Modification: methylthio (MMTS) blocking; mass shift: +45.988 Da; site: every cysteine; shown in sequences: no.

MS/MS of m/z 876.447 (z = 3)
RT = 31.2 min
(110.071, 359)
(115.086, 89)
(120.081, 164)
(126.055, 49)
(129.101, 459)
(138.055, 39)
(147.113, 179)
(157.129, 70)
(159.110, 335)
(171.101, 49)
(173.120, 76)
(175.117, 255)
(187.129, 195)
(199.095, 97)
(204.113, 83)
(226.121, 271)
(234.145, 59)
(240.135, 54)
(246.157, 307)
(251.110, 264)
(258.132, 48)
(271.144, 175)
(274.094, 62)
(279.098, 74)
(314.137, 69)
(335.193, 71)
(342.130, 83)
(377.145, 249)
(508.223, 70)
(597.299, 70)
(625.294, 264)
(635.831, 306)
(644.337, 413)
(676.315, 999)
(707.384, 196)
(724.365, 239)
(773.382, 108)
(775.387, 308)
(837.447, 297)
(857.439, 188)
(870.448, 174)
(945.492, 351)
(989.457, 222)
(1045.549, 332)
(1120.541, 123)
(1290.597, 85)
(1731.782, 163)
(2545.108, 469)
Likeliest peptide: SVDSHVVIHAPQPESVAVVPEDTSK (confidence 90%)
Modified residues: none; Molecular formula: C114H183N31O40; Calculated monoisotopic mass: 2626.3239 Da; Matched intensity: 46%; Backbone bonds with an ion: 11 of 24; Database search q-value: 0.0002
Peak identities: 110.071 -> imm. H | 147.113 -> y(1)+ | 226.121 -> int(PQ) | 234.145 -> y(2)+ | 314.137 -> int(PES) | 335.193 -> y(3)+ | 342.130 -> int(PED) | 597.299 -> a(6)+ | 625.294 -> b(6)+ | 635.831 -> b(12)++ | 676.315 -> y(6)+ | 724.365 -> b(7)+ | 775.387 -> y(7)+ | 837.447 -> b(8)+ | 870.448 -> precursor-H2O+++ | 945.492 -> y(9)+ | 1045.549 -> b(10)+

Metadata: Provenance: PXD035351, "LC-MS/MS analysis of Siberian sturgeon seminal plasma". This sample is of Acipenser baerii origin. Proteomic characterisation of seminal plasma from mature male Siberian sturgeon after hormone-induced spermiation, combining gel-free LC-MS/MS with 2DE and blue native/SDS-PAGE. There are no experimental groups; six males were sampled and each sample was acquired over several MS1 scan ranges. Sample details: material: seminal plasma; treatment: LH-RH injection. Digested with trypsin. Source instrument: Orbitrap Exploris 480.